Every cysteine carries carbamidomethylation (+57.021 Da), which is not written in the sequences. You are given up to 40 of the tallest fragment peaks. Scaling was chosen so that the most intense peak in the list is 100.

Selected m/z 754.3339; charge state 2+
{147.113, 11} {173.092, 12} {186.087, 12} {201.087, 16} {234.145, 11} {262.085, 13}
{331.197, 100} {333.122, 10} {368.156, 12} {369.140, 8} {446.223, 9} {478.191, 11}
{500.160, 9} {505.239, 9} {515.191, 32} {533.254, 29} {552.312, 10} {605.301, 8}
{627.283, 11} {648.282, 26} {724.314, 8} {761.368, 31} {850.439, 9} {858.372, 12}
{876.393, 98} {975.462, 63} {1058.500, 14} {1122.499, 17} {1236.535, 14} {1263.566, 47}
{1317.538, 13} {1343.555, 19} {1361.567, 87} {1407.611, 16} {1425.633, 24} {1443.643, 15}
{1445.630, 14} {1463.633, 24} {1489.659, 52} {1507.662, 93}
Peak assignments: 147.113 (y1), 234.145 (y2), 331.197 (y3), 446.223 (y4), 533.254 (y5), 648.282 (y6), 761.368 (y7), 876.393 (y8), 975.462 (y9), 1122.499 (y10), 1236.535 (y11), 201.087 (b2), 1058.500 (y10-CH4SO), 368.156 (b4-H2O), 369.140 (b4-NH3), 515.191 (b5-H2O), 173.092 (a2), 1507.662 (parent), 186.087 (int. AN), 262.085 (int. NM(ox)), 333.122 (int. ANM(ox))
Best hit: EAANM(ox)VDLDSDPSK
How sure: 0.99
Elemental formula: C60H98N16O27S
Precursor error: +1.6 ppm
Backbone bonds with an ion: 12 of 13
Organism: Nitrososphaera viennensis
Observed mass: 1506.653 Da
Order taken from the database: E1-A2

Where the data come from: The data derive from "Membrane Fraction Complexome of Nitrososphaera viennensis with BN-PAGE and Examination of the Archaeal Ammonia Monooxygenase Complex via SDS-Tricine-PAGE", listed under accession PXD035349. The sample analysed here came from Nitrososphaera viennensis EN76. The sample: strain: EN76; material: membrane fraction; medium: freshwater medium with ammonium chloride and pyruvate; setting: continuous bioreactor culture; extract: n-dodecyl-beta-D-maltoside solubilised membrane proteins, gel bands. The proteins underwent trypsin digestion. Instrument for these spectra: Q Exactive HF. The peak lists were processed by MaxQuant, which moves fragments of known charge to their 1+ m/z.